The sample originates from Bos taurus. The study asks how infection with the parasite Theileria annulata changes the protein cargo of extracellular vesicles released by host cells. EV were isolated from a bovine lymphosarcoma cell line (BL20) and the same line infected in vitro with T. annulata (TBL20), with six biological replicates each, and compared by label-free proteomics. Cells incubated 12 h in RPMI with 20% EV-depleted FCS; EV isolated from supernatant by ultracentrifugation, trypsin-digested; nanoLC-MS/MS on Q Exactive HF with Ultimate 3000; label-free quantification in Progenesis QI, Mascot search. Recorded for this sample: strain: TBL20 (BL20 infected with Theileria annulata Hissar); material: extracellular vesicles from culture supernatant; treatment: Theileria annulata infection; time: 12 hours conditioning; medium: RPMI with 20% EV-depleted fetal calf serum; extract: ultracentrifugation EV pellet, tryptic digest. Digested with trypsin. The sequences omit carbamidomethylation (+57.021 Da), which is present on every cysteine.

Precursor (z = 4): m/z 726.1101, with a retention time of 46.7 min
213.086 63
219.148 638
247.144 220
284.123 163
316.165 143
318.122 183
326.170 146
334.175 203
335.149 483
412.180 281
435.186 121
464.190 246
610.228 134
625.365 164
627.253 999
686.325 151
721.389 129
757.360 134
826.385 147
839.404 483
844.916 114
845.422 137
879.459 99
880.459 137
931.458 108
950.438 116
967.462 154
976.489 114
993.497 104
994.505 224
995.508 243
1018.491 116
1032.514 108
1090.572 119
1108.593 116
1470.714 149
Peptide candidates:
- FVSMKPQGTLKPSYSPGEQIVYECR 90%
Molecular formula: C129H201N33O39S2
Monoisotopic mass: 2900.4201 Da
Mass error: -3.0 ppm
Cleavages seen: 8 of 24
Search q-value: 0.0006
Source protein: Membrane cofactor protein (CD46, F1N4W4)
Location: 49-73
Observed mass: 2900.411 Da
Order not fixed by the main ion series: F1-V2, M4-T9, L10-E18, I20-V21, C24-R25
Explained peaks:
335.15  y_2
464.19  y_3
627.25  y_4
839.40  y_6
967.46  y_7
247.14  b_2
334.18  b_3
976.49  b_9
318.12  y_2-17
610.23  y_4-17
950.44  y_7-17
316.17  b_3-18
219.15  a_2
284.12  internal PGE
412.18  internal PGEQ
435.19  internal PSYS
625.37  internal PQGTLK